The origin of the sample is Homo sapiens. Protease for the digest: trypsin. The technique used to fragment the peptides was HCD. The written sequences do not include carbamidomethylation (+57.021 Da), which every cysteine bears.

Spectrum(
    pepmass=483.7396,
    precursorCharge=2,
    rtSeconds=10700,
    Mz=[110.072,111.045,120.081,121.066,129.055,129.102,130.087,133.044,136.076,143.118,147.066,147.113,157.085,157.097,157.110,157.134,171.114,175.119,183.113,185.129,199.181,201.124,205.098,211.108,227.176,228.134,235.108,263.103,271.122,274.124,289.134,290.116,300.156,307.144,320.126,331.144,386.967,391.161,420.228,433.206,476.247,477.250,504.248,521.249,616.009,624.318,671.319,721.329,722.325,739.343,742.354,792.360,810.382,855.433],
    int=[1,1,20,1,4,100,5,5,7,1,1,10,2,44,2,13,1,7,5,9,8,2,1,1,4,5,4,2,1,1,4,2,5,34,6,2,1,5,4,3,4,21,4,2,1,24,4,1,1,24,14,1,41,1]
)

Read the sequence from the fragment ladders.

For precursor m/z 483.7396 and charge 2+: neutral mass 965.465 Da.

Reading the y ions from the C-terminus, with water plus a proton (19.018) as the start:
y1 147.113: +128.095 = K
y2 307.144: +160.031 = C(+57.02)
y3 420.228: +113.084 = L/I
y4 477.250: +57.022 = G
y5 624.318: +147.068 = F
y6 739.343: +115.025 = D
y7 810.382: +71.039 = A
Remainder from the last y ion to MH+: 156.09 = a gap (could be R, or G + V, in either order)

Here is the b series, read from the N-terminus and starting from a proton (1.007):
b? 157.097: +156.090 = a gap (could be R, or G + V, in either order)
b? 228.134: +71.037 = A

What the steps support is <gap 156.090>ADFGLCK; they leave the rest open. I and L are not distinguished.

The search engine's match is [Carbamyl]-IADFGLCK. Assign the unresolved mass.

156.090 Da is [Carbamyl]-I, whose residues add up to 156.090.
Its calculated mass is 965.464 Da, and the precursor gives 965.465.

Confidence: very high, 99%
Labelled peaks:
120.081 immonium F
129.102 a1
130.087 y1-NH3
133.044 immonium C(cam)
143.118 internal-GL-CO
147.113 y1
157.097 b1
171.114 internal-GL
205.098 internal-FG
228.134 b2
235.108 internal-DF-CO
263.103 internal-DF
274.124 internal-LC
289.134 y2-H2O
290.116 y2-NH3
307.144 y2
320.126 internal-DFG
331.144 internal-GLC
391.161 internal-ADFG
420.228 y3
433.206 internal-DFGL
477.250 y4
624.318 y5
721.329 y6-H2O
722.325 y6-NH3
739.343 y6
810.382 y7